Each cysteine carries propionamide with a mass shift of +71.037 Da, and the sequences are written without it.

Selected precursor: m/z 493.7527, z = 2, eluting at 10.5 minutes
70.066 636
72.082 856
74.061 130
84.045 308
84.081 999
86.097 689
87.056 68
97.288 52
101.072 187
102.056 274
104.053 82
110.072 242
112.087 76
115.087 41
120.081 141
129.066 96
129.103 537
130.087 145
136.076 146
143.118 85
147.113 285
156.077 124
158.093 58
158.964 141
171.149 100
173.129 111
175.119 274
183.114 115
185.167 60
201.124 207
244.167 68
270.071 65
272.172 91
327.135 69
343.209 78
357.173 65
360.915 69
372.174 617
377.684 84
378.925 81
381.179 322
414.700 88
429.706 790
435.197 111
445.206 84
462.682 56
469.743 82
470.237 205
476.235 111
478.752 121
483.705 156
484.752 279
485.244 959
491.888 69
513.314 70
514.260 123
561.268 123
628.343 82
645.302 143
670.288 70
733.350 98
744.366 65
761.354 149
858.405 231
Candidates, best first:
* KPEDSSAPR 0.90
Elemental formula: C40H67N13O16
Calculated monoisotopic mass: 985.4829 Da
Mass error: +8.1 ppm
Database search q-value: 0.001
Source protein: Heparan sulfate glucosamine 3-O-sulfotransferase 4 (HS3ST4, Q9Y661)
Position in protein: 399-407
Taxon: Homo sapiens
Observed mass: 985.491 Da
Order taken from the database: E3-D4
Explained peaks:
70.066 636 P immonium
72.082 856 unknown
74.061 130 unknown
84.045 308 E-H2O immonium
84.081 999 K-NH3 immonium
86.097 689 unknown
87.056 68 unknown
97.288 52 unknown
101.072 187 unknown
102.056 274 E immonium
104.053 82 unknown
110.072 242 unknown
112.087 76 R-NH3 immonium
115.087 41 unknown
120.081 141 unknown
129.066 96 unknown
129.103 537 unknown
130.087 145 unknown
136.076 146 unknown
143.118 85 unknown
147.113 285 unknown
156.077 124 unknown
158.093 58 y1-NH3
158.964 141 unknown
171.149 100 unknown
173.129 111 unknown
175.119 274 y1
183.114 115 unknown
185.167 60 unknown
201.124 207 unknown
244.167 68 unknown
270.071 65 unknown
272.172 91 y2
327.135 69 unknown
343.209 78 y3
357.173 65 unknown
360.915 69 unknown
372.174 617 y7-H2O++
377.684 84 unknown
378.925 81 unknown
381.179 322 y7++
414.700 88 unknown
429.706 790 y8++
435.197 111 unknown
445.206 84 unknown
462.682 56 unknown
469.743 82 unknown
470.237 205 b4
476.235 111 unknown
478.752 121 unknown
483.705 156 unknown
484.752 279 precursor-H2O++
485.244 959 precursor-NH3++
491.888 69 unknown
513.314 70 unknown
514.260 123 unknown
561.268 123 unknown
628.343 82 unknown
645.302 143 unknown
670.288 70 unknown
733.350 98 unknown
744.366 65 unknown
761.354 149 y7
858.405 231 y8

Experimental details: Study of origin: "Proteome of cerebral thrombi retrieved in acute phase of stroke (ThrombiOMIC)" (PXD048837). The biological source of the sample is Homo sapiens. Thrombi homogenized in urea/thiourea/DDM/DTT lysis buffer, 100 µg protein short-run on urea PAGE, gel cut at 40 kDa, in-gel trypsin digestion; nanoLC (EASY-Spray C18, 120 min gradient) on Q Exactive Plus, label-free DDA. Conditions of this sample: material: cerebral thrombus; clinical group: acute ischemic stroke with large vessel occlusion; treatment: mechanical thrombectomy; extract: gel portion 130-40 kDa, in-gel tryptic digest. The peptides result from digestion with trypsin. Spectra were acquired by HCD fragmentation.